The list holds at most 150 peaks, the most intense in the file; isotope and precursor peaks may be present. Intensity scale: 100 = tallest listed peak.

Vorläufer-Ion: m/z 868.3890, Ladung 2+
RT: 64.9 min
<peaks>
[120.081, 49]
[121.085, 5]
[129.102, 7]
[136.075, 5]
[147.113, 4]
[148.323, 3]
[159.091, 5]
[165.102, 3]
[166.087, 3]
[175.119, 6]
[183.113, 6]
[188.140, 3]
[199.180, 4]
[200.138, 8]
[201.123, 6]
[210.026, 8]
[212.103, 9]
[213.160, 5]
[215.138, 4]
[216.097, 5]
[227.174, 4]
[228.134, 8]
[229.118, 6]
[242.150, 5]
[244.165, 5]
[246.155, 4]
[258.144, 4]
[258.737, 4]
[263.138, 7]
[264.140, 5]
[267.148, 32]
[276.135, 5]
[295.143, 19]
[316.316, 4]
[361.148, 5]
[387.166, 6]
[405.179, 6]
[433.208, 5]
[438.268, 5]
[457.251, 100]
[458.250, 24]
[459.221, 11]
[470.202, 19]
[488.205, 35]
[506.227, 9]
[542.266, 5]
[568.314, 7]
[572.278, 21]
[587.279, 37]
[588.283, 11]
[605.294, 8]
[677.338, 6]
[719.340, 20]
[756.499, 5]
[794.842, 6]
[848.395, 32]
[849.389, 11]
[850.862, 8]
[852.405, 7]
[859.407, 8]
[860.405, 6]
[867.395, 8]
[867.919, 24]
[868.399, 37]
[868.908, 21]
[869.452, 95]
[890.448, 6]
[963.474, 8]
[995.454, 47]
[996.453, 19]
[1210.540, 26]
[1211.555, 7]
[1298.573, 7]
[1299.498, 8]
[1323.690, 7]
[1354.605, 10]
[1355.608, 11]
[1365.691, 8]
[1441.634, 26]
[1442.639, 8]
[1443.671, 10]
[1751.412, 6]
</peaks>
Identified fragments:
175.119 → y(1)
246.155 → y(2)
457.251 → y(4)
572.278 → y(5)
719.340 → y(6)
848.395 → y(7)
995.454 → y(8)
1210.540 → y(10)
1354.605 → y(12)
1441.634 → y(13)
794.842 → y(14)(2+)
295.143 → b(2)
267.148 → a(2)
212.103 → PN internal
216.097 → SQ internal
276.135 → QF internal
387.166 → QFE-H2O internal
405.179 → QFE internal
120.081 → imm(F)
121.085 → imm(F) isotope
458.250 → y(4) isotope
996.453 → y(8) isotope
1355.608 → y(12) isotope
1442.639 → y(13) isotope
Ranked matches:
  FFSGSSQFEFDPNAR (0.99)
PTMs: none
Calculated mass: 1734.7638 Da
Mass error: -0.2 ppm
Cleavages seen: 11 of 14
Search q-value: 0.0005
Organism: Homo sapiens
Peptide ends: one end was not made by the enzyme
Stretches of unproven order: G4-S5, S6-Q7, P12-N13

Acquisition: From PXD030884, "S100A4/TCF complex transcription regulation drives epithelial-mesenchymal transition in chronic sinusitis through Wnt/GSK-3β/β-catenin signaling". Source organism: Homo sapiens. Label-free proteomic comparison of nasal mucosal tissue from patients with chronic rhinosinusitis and matched non-CRS control subjects, to find differentially expressed proteins linked to epithelial-mesenchymal transition. Only one CRS patient run is present in this deposit. Experimental condition: material: nasal mucosa tissue; clinical group: chronic rhinosinusitis. The protease used was trypsin. Data were collected with HCD fragmentation on Q Exactive HF.